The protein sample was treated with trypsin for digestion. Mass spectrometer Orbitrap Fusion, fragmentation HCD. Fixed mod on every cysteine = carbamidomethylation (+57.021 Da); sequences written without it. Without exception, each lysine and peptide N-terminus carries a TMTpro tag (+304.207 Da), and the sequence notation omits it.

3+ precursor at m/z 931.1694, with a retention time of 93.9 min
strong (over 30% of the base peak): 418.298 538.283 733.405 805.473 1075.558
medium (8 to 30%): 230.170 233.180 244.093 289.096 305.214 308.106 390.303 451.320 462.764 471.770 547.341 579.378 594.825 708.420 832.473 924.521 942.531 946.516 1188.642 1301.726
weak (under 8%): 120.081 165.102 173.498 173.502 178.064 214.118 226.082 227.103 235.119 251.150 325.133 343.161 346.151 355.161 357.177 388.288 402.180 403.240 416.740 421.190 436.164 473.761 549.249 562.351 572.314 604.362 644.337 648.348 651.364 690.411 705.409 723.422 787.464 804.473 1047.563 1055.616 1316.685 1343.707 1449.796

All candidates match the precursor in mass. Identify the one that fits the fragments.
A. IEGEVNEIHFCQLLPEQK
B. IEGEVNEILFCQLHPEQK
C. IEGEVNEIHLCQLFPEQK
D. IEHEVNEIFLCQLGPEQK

B
Looking at matched b and y ions, we get 13 for A, 18 for B, 13 for C and 7 for D.

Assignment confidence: 0.99
Fragment ions:
120.08 imm. F
214.12 internal-VN
226.08 internal-NE-H2O
227.10 internal-PE
235.12 internal-HP
244.09 internal-NE
251.15 internal-LH
289.10 internal-CQ
305.21 intact tag
308.11 internal-FC
343.16 internal-EVN
355.16 internal-PEQ
357.18 internal-NEI
390.30 a1+
402.18 internal-CQL
403.24 y4++
418.30 b1+
421.19 internal-LFC
436.16 internal-FCQ
451.32 y1+
462.76 y5-H2O++
471.77 y5++
547.34 b2+
549.25 internal-LFCQ
562.35 y2-NH3+
579.38 y2+
604.36 b3+
690.41 y3-H2O+
705.41 a4+
708.42 y3+
733.41 b4+
787.46 y4-H2O+
804.47 a5+
805.47 y4+
832.47 b5+
924.52 y5-H2O+
942.53 y5+
946.52 b6+
1047.56 a7+
1055.62 y6+
1075.56 b7+
1188.64 b8+
1301.73 b9+
1343.71 y8+